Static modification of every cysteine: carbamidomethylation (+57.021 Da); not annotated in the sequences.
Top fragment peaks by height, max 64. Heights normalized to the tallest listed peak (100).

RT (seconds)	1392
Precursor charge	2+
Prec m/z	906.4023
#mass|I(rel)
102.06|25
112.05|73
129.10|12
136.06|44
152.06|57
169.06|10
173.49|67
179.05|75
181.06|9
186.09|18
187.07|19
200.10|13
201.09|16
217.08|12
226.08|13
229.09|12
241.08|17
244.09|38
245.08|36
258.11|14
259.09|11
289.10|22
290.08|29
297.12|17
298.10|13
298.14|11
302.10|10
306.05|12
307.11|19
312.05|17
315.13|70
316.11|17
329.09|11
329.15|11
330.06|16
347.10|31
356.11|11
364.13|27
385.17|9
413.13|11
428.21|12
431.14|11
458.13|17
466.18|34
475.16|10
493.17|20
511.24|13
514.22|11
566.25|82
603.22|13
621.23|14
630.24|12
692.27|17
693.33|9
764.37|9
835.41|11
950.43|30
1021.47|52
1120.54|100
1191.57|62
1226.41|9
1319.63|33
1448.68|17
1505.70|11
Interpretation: NEAIQAAHDAVAQEGQC
Estimated probability: 0.95
Formula: C72H114N24O29S | Theoretical neutral mass: 1810.7904 Da | Precursor mass error: -0.2 ppm | Intensity explained: 57% | Cleavages seen: 12 of 16 | Protein: Ubiquitin carboxyl-terminal hydrolase isozyme L1 (UCHL1, P09936) | Protein's organism: Homo sapiens | Neutral mass: 1810.790 Da | Peptide ends: one end was not made by the enzyme | Stretches of unproven order: N1-E2, Q5-H8
Peak annotations: y1 (179.05), y2 (307.11), y3 (364.13), y4 (493.17), y5 (621.23), y6 (692.27), b2 (244.09), b3 (315.13), b4 (428.21), b8 (835.41), b9 (950.43), b10 (1021.47), b10++ (511.24), b11 (1120.54), b12 (1191.57), b13 (1319.63), b14 (1448.68), b15 (1505.70), y2-H2O (289.10), y2-NH3 (290.08), y3-NH3 (347.10), y4-H2O (475.16), y5-H2O (603.22), b2-H2O (226.08), b3-H2O (297.12), b3-NH3 (298.10), GQ internal (186.09), DA internal (187.07), QA internal (200.10), EA internal (201.09), QE internal (258.11), AQE internal (329.15), imm(E) (102.06)

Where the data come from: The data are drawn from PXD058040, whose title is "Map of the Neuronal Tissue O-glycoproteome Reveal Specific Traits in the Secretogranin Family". Sample source (organism): Homo sapiens. Recorded for this sample: strain: SH-SY5Y; material: conditioned culture medium (secretome); genotype: wild type; medium: serum-free RPMI. Proteins were cut into peptides with trypsin. Mass spectrometer: Orbitrap Fusion. Fragmentation method: HCD.